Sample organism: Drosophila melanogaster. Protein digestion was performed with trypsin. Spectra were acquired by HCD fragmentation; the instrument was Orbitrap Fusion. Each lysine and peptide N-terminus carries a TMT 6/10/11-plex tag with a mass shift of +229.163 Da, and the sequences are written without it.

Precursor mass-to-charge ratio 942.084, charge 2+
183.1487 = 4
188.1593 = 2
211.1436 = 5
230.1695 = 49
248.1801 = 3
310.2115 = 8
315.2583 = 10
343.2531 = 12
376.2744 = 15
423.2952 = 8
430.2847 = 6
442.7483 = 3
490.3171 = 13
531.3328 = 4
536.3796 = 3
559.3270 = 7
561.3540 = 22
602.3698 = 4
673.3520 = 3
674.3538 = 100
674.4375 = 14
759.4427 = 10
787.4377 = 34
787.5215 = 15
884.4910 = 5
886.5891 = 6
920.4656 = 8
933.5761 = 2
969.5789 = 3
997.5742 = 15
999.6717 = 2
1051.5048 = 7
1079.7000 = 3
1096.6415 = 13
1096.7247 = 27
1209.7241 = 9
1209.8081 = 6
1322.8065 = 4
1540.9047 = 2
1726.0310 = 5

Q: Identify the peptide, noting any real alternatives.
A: {"LSEDIPLVLIANK": "99%"}

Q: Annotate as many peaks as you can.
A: {"183.1487": "internal IP-CO", "211.1436": "internal IP", "230.1695": "whole tag", "310.2115": "internal PLV", "315.2583": "a1", "343.2531": "b1", "376.2744": "y1", "423.2952": "internal IPLV", "430.2847": "b2", "490.3171": "y2", "531.3328": "a3", "536.3796": "internal PLVLI", "559.3270": "b3", "561.3540": "y3", "674.3538": "b4", "674.4375": "y4", "759.4427": "a5", "787.4377": "b5", "787.5215": "y5", "884.4910": "b6", "886.5891": "y6", "933.5761": "prec-NH3²⁺", "969.5789": "a7", "997.5742": "b7", "999.6717": "y7", "1079.7000": "y8-NH3", "1096.6415": "b8", "1096.7247": "y8", "1209.7241": "b9", "1209.8081": "y9", "1322.8065": "b10", "1540.9047": "y12"}

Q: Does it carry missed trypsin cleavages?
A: It has none.

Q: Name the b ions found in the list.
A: b1, b2, b3, b4, b5, b6, b7, b8, b9 and b10.